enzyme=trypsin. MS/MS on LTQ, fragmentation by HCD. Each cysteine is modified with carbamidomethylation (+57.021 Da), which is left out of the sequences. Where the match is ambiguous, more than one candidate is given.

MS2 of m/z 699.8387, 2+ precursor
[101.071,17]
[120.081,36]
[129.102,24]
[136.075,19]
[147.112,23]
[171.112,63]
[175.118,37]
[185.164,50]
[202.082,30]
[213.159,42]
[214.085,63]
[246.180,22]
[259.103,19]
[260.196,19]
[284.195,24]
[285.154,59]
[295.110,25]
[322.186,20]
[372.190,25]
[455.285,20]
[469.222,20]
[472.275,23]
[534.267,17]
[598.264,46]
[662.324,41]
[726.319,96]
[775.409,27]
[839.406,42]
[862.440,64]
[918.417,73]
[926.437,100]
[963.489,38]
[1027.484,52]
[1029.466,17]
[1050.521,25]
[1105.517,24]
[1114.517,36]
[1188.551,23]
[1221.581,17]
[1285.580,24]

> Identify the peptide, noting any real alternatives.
{"IGNSTSIQEM[Oxidation]FR": "99%"}

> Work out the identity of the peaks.
m/z 175.118: y1
m/z 322.186: y2
m/z 469.222: y3
m/z 598.264: y4
m/z 726.319: y5
m/z 839.406: y6
m/z 926.437: y7
m/z 1027.484: y8
m/z 1114.517: y9
m/z 1285.580: y11
m/z 171.112: b2
m/z 285.154: b3
m/z 372.190: b4
m/z 534.267: y4-CH4SO
m/z 662.324: y5-CH4SO
m/z 775.409: y6-CH4SO
m/z 862.440: y7-CH4SO
m/z 963.489: y8-CH4SO
m/z 1050.521: y9-CH4SO
m/z 1221.581: y11-CH4SO
m/z 202.082: int. NS
m/z 259.103: int. GNS
m/z 295.110: int. M[Oxidation]F
m/z 101.071: imm Q
m/z 120.081: imm F

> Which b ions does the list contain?
b2, b3 and b4.